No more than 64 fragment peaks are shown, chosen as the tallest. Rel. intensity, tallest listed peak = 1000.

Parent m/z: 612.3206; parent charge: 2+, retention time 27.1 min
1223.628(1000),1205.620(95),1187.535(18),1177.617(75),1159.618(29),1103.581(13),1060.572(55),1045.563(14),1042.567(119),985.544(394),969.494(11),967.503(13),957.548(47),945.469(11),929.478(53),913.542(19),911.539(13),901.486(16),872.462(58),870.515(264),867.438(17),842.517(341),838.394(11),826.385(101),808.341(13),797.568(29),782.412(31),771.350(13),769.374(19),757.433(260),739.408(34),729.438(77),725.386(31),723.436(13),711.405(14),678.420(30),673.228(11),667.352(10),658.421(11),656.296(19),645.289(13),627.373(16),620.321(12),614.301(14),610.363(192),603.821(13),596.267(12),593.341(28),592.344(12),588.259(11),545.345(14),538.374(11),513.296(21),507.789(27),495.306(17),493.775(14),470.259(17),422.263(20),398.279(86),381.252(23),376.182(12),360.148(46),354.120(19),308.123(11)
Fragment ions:
354.12,y_3
360.15,internal PDF
376.18,internal DFI
381.25,b_3-NH3
398.28,b_3
588.26,internal PDFID
592.34,b_5-H2O
593.34,b_5-NH3
596.27,y_5-H2O
603.82,p-NH3²⁺
610.36,b_5
645.29,internal PDFIDG
729.44,a_6
739.41,b_6-H2O
757.43,b_6
808.34,y_7-H2O
842.52,a_7
870.52,b_7
957.55,a_8
985.54,b_8
1042.57,b_9
1223.63,p
What it could be: {"RLKPDFIDGY": 0.99}
Precursor mass error: -6.5 ppm
Share of listed intensity explained: 74%
Residues whose order the peaks leave open: R1-K3, P4-D5

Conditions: Sample origin: Homo sapiens. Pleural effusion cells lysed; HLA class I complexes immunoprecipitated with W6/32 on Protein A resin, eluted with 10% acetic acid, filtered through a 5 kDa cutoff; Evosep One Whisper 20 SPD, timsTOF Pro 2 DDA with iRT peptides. The peptides were measured without protease digestion. Data acquired on Bruker Daltonics timsTOF series.